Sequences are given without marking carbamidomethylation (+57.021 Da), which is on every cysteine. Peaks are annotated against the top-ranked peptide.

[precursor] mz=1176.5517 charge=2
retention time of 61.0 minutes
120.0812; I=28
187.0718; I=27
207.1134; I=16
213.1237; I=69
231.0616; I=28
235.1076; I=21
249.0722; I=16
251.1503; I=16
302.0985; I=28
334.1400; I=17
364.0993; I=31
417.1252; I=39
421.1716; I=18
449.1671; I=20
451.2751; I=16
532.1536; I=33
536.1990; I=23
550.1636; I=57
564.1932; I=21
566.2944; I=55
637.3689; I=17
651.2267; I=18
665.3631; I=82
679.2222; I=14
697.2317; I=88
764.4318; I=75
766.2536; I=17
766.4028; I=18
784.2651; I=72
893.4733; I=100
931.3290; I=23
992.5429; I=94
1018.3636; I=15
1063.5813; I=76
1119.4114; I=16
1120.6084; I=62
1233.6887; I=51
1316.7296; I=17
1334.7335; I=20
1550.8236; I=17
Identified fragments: 249.0722 = y2 +DD; 364.0993 = y3 +D; 550.1636 = y5 +GE; 697.2317 = y6 +F; 784.2651 = y7 +S; 931.3290 = y8 +F; 1018.3636 = y9 +S; 1119.4114 = y10 +T; 566.2944 = b5; 665.3631 = b6 +V; 764.4318 = b7 +V; 893.4733 = b8 +E; 992.5429 = b9 +V; 1063.5813 = b10 +A; 1120.6084 = b11 +G; 1233.6887 = b12 +L; 1334.7335 = b13 +T; 231.0616 = y2-H2O; 532.1536 = y5-H2O; 679.2222 = y6-H2O; 766.2536 = y7-H2O; 1316.7296 = b13-H2O; 1550.8236 = b15-H2O; 637.3689 = a6; 187.0718 = GE internal; 207.1134 = SF-CO internal; 235.1076 = SF internal; 251.1503 = LH internal; 302.0985 = GED internal; 334.1400 = FGE internal; 417.1252 = GEDD internal; 421.1716 = SFGE internal; 449.1671 = FGED internal; 120.0812 = immonium F
Putative peptide: SILHDVVEVAGLTSFSFGEDDD
Conf.: very strong
Mods: none
Molecular formula: C103H154N24O39
Monoisotopic mass: 2351.0805 Da
Intensity explained: 89%
Cleavages seen: 15 of 21
Protein: Sperm-associated antigen 7 (SPAG7, O75391)
Residues: 79-100
Taxon: Homo sapiens
Precursor neutral mass: 2351.089 Da
Order taken from the database: S1-D5, G18-E19

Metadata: Biological source: Homo sapiens. Fragmentation by HCD.